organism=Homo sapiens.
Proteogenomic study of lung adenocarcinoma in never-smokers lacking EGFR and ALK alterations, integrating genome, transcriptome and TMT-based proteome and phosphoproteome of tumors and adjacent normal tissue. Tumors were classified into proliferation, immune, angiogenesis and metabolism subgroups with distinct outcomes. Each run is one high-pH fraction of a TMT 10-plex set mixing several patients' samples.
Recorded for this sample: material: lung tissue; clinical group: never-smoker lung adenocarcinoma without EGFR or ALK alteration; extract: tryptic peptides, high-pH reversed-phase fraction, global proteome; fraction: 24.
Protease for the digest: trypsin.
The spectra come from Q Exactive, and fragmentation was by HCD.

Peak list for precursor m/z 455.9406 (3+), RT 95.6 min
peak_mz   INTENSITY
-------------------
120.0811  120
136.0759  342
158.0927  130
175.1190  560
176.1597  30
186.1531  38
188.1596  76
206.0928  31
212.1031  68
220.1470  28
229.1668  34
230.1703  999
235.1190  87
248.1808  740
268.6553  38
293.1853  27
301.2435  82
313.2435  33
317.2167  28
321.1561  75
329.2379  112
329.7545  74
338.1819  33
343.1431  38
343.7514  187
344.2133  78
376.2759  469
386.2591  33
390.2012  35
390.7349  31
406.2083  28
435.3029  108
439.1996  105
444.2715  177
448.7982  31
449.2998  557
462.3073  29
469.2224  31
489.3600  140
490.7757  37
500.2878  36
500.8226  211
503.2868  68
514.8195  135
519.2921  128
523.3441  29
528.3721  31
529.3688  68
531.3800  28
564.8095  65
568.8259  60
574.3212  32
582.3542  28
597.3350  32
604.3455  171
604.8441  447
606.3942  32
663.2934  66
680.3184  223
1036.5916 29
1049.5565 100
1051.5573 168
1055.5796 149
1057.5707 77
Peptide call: [TMT6plex]-VK[TMT6plex]PNMYR, near certain
Elemental formula: C56[13C]8H106N14[15N]2O14S; Calculated mass: 1364.8004 Da; Share of listed intensity explained: 44%; Protein: MAM domain-containing protein 2 (MAMDC2, Q7Z304); Organism: Homo sapiens; Measured neutral mass: 1364.800 Da; Order taken from the database: P3-N4
Assigned peaks:
230.1703	tag ion
175.1190	y1
449.2998	b4^2
136.0759	Y immonium
680.3184	y5
343.7514	b2^2
514.8195	b5^2
158.0927	y1-NH3
519.2921	y6^2
329.2379	b1
301.2435	a1
321.1561	y2-NH3
663.2934	y5-NH3
343.1431	PNM internal
338.1819	y2
469.2224	y3